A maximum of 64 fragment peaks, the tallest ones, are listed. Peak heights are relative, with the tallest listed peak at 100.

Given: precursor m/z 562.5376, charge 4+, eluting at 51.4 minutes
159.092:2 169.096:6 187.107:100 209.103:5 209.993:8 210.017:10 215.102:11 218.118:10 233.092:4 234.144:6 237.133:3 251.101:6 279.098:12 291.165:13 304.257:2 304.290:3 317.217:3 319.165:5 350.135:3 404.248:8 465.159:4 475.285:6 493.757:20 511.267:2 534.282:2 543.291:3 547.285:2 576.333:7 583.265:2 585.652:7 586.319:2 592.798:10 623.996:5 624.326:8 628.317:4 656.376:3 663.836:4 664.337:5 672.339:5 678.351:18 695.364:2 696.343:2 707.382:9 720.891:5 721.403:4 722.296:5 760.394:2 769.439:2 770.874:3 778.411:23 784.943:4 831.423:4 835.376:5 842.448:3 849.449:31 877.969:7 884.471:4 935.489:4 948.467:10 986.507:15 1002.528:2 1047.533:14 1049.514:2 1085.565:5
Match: DVYDADKELLVHAAMTALGSK - 99%
Molecular formula: C98H159N25O33S | Theoretical neutral mass: 2246.1253 Da | Intensity explained: 71% | Backbone bonds with an ion: 17 of 20 | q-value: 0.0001 | Source protein: T-complex protein 1 subunit epsilon (TGGT1_202370, A0A125YJE9) | Taxon: Toxoplasma gondii | Order not fixed by the main ion series: D1-V2, S20-K21
Peak labels: 187.11 is a2, 209.10 is int HA, 215.10 is b2, 234.14 is y2, 237.13 is int VH, 251.10 is int YD-CO, 279.10 is int YD, 291.17 is y3, 350.14 is int YDA, 404.25 is y4, 465.16 is int YDAD, 475.29 is y5, 493.76 is y10++, 534.28 is y11-H2O++, 543.29 is y11++, 576.33 is y6, 585.65 is y17+++, 624.00 is y18+++, 624.33 is y18+++ 13C, 656.38 is y13++, 678.35 is y19+++, 707.38 is y7, 720.89 is y14++, 760.39 is y8-H2O, 770.87 is b14++, 778.41 is y8, 784.94 is y15++, 842.45 is y16++, 849.45 is y9, 877.97 is y17++, 935.49 is y18++, 986.51 is y10, 1085.57 is y11

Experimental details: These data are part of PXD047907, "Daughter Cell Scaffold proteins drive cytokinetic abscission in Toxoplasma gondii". organism=Toxoplasma gondii GT1. Tachyzoite lysates immunoprecipitated with anti-HA (Protein A beads); inputs urea/trypsin digested, IPs digested with iST kit (Trypsin/LysC); nanoLC C18 90 min gradient on Q Exactive HF, DDA top20 HCD. Conditions of this sample: material: tachyzoites. Proteins were subjected to digestion with trypsin.